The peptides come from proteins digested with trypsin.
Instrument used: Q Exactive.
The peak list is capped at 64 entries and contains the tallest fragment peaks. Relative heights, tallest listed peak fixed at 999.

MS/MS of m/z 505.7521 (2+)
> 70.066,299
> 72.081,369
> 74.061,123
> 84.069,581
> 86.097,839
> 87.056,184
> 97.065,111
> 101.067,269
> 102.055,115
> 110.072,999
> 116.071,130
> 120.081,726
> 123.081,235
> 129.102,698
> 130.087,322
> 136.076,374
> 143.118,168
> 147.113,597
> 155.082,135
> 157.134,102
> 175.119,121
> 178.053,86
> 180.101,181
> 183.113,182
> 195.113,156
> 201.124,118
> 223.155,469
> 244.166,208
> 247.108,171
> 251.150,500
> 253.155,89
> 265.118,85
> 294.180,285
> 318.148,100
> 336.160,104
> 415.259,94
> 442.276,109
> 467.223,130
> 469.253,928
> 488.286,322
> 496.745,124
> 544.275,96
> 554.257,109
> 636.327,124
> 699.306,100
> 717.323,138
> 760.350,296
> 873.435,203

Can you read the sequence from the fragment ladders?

Given a precursor m/z of 505.7521 and a charge of 2+, the neutral mass equals 1009.490 Da.

The y series is read from the C-terminus and starts from water plus a proton (19.018):
y1 147.113: +128.095 = K
y2 294.180: +147.067 = F
y4 544.275: +250.095 = a gap that fits S + Y (order open)
y6 760.350: +216.075 = a gap that fits D + T, or E + S (order open)
y7 873.435: +113.085 = L/I
Between the last y ion and the whole peptide (MH+): 137.06 = H

b ions: N-terminus first, starting mass one proton (1.007):
b2 251.150: +250.143 = a gap that fits H + L/I (order open)
b4 467.223: +216.073 = a gap that fits D + T, or E + S (order open)
b5 554.257: +87.034 = S
b6 717.323: +163.066 = Y
What remains between the final b ion and the whole peptide (MH+, less water)? 275.16 = a gap that fits F + K (order open)

What the steps support is HL(216.073 Da)SYFK; they leave the rest open. Each L may be isoleucine.

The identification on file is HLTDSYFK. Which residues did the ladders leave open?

216.073 Da is TD, whose residues add up to 216.075.
Peptide mass: 1009.487 Da (calculated).

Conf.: 0.99
Assigned peaks:
| m/z | ion |
|---|---|
| 74.061 | T immonium |
| 86.097 | L/I immonium |
| 110.072 | H immonium |
| 120.081 | F immonium |
| 129.102 | y1-H2O+ |
| 130.087 | y1-NH3+ |
| 136.076 | Y immonium |
| 147.113 | y1+ |
| 223.155 | a2+ |
| 251.150 | b2+ |
| 294.180 | y2+ |
| 467.223 | b4+ |
| 496.745 | prec-H2O++ |
| 544.275 | y4+ |
| 554.257 | b5+ |
| 699.306 | b6-H2O+ |
| 717.323 | b6+ |
| 760.350 | y6+ |
| 873.435 | y7+ |